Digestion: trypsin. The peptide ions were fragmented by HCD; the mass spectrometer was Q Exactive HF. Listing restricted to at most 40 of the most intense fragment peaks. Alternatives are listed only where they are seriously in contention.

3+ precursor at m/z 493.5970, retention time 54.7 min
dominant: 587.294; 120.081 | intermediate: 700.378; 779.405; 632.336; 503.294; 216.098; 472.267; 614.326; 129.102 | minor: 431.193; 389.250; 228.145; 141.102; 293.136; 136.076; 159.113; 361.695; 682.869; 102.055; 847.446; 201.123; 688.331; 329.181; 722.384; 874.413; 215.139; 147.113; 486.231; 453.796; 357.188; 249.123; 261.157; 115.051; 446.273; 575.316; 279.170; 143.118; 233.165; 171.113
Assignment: RAPFDLFENK[+114.0429]K [98%]
Mods: a diglycine remnant of ubiquitin on K10 | Monoisotopic mass: 1477.7678 Da | Intensity explained: 75% | Bond coverage: 8 of 10 | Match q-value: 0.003 | Protein: Heat shock protein 90 (hsp-90, Q18688) | Species: Caenorhabditis elegans | Measured neutral mass: 1477.769 Da
Matched peaks: 102.055 E immonium, 120.081 F immonium, 129.102 y1-H2O, 147.113 y1, 228.145 b2, 357.188 int. NK[+114.0429], 389.250 y2, 431.193 int. APFD, 472.267 b4, 486.231 int. ENK[+114.0429], 503.294 y3, 587.294 b5, 614.326 y4-H2O, 632.336 y4, 700.378 b6, 779.405 y5, 847.446 b7